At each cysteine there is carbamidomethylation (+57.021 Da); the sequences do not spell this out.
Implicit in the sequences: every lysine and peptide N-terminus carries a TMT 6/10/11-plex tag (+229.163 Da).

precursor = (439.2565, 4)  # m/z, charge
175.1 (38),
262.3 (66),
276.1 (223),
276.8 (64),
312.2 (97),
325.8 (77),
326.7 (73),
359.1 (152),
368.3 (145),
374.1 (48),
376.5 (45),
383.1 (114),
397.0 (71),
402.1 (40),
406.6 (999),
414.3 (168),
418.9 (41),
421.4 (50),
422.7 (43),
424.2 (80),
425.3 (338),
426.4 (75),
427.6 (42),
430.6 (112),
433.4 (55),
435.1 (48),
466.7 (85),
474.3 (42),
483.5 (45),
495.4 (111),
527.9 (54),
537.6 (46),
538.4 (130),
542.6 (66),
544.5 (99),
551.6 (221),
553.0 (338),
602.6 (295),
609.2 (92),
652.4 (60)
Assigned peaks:
- b9 3+, 406.6
- y3, 425.3
- y9 2+, 553.0
- y10 2+, 602.6
- b3 2+, 276.1
- b2, 414.3
- b8 3+, 368.3
- y4, 538.4
- b5 2+, 383.1
- y8 2+, 495.4
- y2, 312.2
- b9 2+, 609.2
- b4 2+, 325.8
- y3 isotope, 426.4
- y5, 652.4
- b7 2+, 483.5
- y1, 175.1
Best match: ALHVDLSHNLIHR, very high
Mods: only the fixed ones | Chemical formula: C75[13C]4H129N24[15N]O20 | Calculated monoisotopic mass: 1752.9950 Da | Precursor error: +1.1 ppm | Share of listed intensity explained: 67% | Protein: Tsukushi (TSKU, Q8WUA8) | Organism: Homo sapiens | Order taken from the database: A1-L2, L6-S7

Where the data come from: Sample species: Homo sapiens. Sample details: run type: fraction series; material: hiPSC-derived pancreatic endocrine cells and adult pancreatic islets (mixed in TMT pool); extract: basic pH reversed-phase peptide fraction. The protein sample was treated with trypsin for digestion. The instrument was Orbitrap Fusion, and the fragmentation method was CID. The fragment scans are low resolution (about ±0.5 m/z).